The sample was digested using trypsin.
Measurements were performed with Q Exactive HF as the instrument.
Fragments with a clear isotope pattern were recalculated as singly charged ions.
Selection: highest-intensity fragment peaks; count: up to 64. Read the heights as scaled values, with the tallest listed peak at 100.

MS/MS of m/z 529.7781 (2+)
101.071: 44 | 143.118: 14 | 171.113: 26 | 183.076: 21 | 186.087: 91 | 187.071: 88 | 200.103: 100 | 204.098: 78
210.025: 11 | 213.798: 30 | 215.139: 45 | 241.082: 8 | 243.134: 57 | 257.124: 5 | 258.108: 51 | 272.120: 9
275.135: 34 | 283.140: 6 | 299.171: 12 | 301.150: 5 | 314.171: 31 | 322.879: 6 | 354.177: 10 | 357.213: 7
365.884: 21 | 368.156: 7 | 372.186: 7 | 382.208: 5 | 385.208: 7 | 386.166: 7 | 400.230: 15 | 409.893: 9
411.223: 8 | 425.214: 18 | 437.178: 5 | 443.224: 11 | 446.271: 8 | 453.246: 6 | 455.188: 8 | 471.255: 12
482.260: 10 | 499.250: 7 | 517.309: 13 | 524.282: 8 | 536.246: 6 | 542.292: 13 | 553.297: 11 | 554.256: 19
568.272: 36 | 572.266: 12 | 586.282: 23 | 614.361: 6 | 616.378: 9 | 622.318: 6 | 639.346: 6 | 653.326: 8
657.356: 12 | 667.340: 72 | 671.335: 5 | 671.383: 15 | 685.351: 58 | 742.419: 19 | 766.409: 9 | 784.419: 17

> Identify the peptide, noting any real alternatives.
IEAAGGSVVAQG - confident

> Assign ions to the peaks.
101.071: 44 immonium Q | 143.118: 14 int VA-CO | 171.113: 26 int VA | 183.076: 21 unknown | 186.087: 91 y2-H2O+ | 187.071: 88 y2-NH3+ | 200.103: 100 int AQ | 204.098: 78 y2+
210.025: 11 unknown | 213.798: 30 unknown | 215.139: 45 a2+ | 241.082: 8 unknown | 243.134: 57 b2+ | 257.124: 5 y3-H2O+ | 258.108: 51 y3-NH3+ | 272.120: 9 unknown
275.135: 34 y3+ | 283.140: 6 unknown | 299.171: 12 int VAQ | 301.150: 5 int GGSV | 314.171: 31 b3+ | 322.879: 6 unknown | 354.177: 10 unknown | 357.213: 7 a4+
365.884: 21 unknown | 368.156: 7 unknown | 372.186: 7 unknown | 382.208: 5 unknown | 385.208: 7 b4+ | 386.166: 7 unknown | 400.230: 15 unknown | 409.893: 9 unknown
411.223: 8 unknown | 425.214: 18 unknown | 437.178: 5 unknown | 443.224: 11 unknown | 446.271: 8 unknown | 453.246: 6 unknown | 455.188: 8 unknown | 471.255: 12 a6+
482.260: 10 unknown | 499.250: 7 b6+ | 517.309: 13 unknown | 524.282: 8 unknown | 536.246: 6 unknown | 542.292: 13 y6-H2O+ | 553.297: 11 unknown | 554.256: 19 unknown
568.272: 36 b7-H2O+ | 572.266: 12 unknown | 586.282: 23 b7+ | 614.361: 6 unknown | 616.378: 9 unknown | 622.318: 6 unknown | 639.346: 6 unknown | 653.326: 8 unknown
657.356: 12 a8+ | 667.340: 72 b8-H2O+ | 671.335: 5 unknown | 671.383: 15 unknown | 685.351: 58 b8+ | 742.419: 19 unknown | 766.409: 9 b9-H2O+ | 784.419: 17 b9+